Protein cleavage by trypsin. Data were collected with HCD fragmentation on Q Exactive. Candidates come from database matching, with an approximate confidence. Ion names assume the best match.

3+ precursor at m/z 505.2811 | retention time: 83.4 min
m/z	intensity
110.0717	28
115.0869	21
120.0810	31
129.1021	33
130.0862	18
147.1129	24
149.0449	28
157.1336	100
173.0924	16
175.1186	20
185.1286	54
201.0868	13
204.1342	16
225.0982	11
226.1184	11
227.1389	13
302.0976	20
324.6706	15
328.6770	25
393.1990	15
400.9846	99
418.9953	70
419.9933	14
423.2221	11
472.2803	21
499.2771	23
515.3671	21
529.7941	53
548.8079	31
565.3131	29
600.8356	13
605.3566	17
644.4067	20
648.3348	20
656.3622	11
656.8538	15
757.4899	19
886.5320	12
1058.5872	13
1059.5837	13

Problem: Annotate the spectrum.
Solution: 157.13 is a2 | 185.13 is b2 | 529.79 is y9²⁺ | 565.31 is y10²⁺ | 499.28 is p-H2O³⁺ | 515.37 is y4 | 472.28 is y8²⁺ | 175.12 is y1 | 644.41 is y5 | 302.10 is N(deam)GE internal | 757.49 is y6 | 600.84 is y11²⁺ | 1059.58 is y9 iso1 | 1058.59 is y9 | 886.53 is y7

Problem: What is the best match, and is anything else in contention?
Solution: ALEAAN(deam)GELEVKIR
Conf.: 0.99